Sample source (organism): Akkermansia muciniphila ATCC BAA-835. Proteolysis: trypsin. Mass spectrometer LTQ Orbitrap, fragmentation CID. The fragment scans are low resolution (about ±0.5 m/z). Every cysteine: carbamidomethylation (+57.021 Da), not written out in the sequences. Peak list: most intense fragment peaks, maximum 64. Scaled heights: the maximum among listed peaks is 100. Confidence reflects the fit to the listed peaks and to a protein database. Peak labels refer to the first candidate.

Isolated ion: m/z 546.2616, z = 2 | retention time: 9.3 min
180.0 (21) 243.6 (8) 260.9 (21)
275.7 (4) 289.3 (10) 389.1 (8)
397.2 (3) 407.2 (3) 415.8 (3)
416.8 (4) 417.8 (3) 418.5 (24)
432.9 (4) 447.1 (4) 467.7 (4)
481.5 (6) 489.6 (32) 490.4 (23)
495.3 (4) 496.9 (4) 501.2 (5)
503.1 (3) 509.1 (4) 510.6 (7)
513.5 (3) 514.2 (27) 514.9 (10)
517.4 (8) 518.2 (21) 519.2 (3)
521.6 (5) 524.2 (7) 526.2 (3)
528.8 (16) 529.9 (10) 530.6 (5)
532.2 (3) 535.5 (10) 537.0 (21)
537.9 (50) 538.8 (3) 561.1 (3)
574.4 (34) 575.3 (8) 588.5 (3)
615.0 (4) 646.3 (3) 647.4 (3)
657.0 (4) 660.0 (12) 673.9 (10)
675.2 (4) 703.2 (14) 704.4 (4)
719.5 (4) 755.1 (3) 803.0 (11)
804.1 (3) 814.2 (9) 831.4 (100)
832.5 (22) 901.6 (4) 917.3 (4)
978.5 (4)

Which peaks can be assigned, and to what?
289.3 y2, 418.5 y3, 517.4 y4, 574.4 y5, 703.2 y6, 831.4 y7, 978.5 y8, 489.6 y8^2+, 260.9 b2, 389.1 b3, 518.2 b4, 917.3 b8, 501.2 b4-NH3, 646.3 a6, 537.0 prec-H2O^2+, 519.2 b4 isotope, 704.4 y6 isotope, 832.5 y7 isotope

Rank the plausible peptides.
IM(ox)QEGVENR
How sure: near certain, 99%

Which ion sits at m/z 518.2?
Peak at m/z 518.2, assigned b4: the first 4 residues (IMQE), charge 1+.

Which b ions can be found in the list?
b2, b3, b4 and b8.